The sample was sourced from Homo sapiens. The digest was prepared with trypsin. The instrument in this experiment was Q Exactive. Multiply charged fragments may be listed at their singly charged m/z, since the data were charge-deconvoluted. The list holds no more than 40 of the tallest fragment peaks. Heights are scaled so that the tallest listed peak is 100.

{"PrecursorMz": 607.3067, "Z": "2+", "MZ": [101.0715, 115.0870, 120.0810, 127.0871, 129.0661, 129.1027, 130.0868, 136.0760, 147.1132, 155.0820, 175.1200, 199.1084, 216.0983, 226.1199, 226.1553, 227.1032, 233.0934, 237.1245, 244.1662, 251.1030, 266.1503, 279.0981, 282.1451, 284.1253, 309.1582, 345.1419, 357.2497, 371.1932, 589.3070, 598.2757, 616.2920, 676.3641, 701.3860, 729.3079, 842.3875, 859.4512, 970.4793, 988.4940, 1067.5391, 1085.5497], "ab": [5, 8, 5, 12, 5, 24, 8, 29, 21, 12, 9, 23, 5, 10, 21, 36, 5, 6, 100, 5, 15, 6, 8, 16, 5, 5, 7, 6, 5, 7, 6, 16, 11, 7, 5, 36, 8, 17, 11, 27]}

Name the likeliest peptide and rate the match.
AGPEGTSQEIPK (0.99)

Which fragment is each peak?
101.0715 (a2); 127.0871 (internal GP-CO); 129.0661 (b2); 129.1027 (y1-H2O); 130.0868 (y1-NH3); 147.1132 (y1); 155.0820 (internal GP); 199.1084 (internal PE-CO); 216.0983 (internal SQ); 226.1199 (b3); 226.1553 (y2-H2O); 227.1032 (internal PE); 244.1662 (y2); 284.1253 (internal GPE); 345.1419 (internal SQE); 357.2497 (y3); 371.1932 (internal QEI); 701.3860 (y6); 859.4512 (y8); 970.4793 (y9-H2O); 988.4940 (y9); 1067.5391 (y10-H2O); 1085.5497 (y10)

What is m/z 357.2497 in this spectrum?
Ion y3 is the peak at m/z 357.2497: the last 3 residues (IPK), charge 1+.